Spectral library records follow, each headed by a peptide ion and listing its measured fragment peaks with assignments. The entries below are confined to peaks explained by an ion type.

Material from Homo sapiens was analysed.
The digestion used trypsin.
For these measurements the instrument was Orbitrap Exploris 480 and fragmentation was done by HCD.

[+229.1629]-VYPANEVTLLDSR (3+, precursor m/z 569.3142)
(136.08,236) <immonium Y>
(158.09,108) <y1-NH3>
(175.12,227) <y1>
(230.17,772) <intact tag>
(262.15,922) <y2>
(301.24,138) <a1>
(329.24,259) <b1>
(490.26,233) <y4>
(492.30,1000) <b2>
(589.36,115) <b3>
(603.35,209) <y5>
(660.39,397) <b4>
(687.37,106) <y6-NH3>
(704.39,666) <y6>
(774.43,415) <b5>
(803.46,123) <y7>
(903.48,230) <b6>
How sure: 0.99